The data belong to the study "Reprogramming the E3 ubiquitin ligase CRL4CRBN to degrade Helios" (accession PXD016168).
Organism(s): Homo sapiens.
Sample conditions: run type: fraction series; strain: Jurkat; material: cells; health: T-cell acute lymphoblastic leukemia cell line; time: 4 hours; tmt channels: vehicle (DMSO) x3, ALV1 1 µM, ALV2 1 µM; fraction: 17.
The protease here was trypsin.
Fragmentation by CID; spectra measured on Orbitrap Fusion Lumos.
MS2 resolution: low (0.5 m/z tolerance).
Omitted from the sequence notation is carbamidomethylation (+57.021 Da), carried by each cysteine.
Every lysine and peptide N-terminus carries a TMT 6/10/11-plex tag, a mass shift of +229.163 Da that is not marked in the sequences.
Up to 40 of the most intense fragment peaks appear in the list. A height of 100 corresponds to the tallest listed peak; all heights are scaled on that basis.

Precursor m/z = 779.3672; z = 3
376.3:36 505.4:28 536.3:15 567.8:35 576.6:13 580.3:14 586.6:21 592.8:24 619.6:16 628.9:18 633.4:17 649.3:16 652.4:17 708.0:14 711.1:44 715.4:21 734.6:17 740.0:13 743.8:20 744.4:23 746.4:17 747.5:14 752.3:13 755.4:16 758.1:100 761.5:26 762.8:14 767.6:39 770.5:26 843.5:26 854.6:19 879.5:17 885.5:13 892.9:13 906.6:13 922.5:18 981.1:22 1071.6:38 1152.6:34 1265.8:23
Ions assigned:
- y1, 376.3
- y2, 505.4
- y7^2, 536.3
- b8-H2O^2, 567.8
- y8^2, 592.8
- b3, 619.6
- b9^2, 633.4
- y3, 652.4
- y10^2, 708.0
- b4, 734.6
- y5, 854.6
- b6, 922.5
- y7, 1071.6
- b8, 1152.6
- b9, 1265.8
Candidate: EFLDGMTELGCDSM[Oxidation]EK
Confidence in the match: confident
Formula: C92[13C]8H160N20[15N]2O35S3; Precursor error: +0.4 ppm